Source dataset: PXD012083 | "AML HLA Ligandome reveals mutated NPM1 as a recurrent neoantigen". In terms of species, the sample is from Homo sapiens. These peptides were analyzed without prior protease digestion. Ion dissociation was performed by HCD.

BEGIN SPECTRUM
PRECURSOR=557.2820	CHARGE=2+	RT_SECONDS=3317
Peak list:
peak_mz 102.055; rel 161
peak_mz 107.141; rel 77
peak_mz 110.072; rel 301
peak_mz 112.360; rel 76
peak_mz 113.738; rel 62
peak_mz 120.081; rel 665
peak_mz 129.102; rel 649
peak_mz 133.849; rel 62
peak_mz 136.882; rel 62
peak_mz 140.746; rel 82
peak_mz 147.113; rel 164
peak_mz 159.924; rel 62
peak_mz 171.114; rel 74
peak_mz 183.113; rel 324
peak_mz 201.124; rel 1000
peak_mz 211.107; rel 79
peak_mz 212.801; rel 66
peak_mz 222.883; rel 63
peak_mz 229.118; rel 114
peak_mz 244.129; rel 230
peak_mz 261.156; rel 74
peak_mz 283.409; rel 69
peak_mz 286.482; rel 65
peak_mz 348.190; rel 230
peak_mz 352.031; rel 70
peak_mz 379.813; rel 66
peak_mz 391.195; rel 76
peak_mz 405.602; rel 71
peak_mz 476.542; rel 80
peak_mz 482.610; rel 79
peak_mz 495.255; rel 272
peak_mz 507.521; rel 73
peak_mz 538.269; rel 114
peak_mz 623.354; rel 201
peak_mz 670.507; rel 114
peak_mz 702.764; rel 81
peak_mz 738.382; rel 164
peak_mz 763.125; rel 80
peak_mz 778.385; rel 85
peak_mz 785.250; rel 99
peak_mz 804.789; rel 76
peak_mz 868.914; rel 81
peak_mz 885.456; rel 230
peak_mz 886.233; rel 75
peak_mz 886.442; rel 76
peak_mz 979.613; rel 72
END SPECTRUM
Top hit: EVFDKFSNK, secure, 99%
PTMs: none
Protein: Nuclear pore membrane glycoprotein 210 (NUP210, Q8TEM1)
Taxon: Homo sapiens
Order not shown by the fragments: E1-V2
Explained peaks:
102.055: a1
120.081: Imm-F
129.102: y1-H2O
147.113: y1
201.124: a2
211.107: b2-H2O
229.118: b2
244.129: y2-NH3
261.156: y2
348.190: y3
495.255: y4
538.269: internal FDKF
623.354: y5
738.382: y6
885.456: y7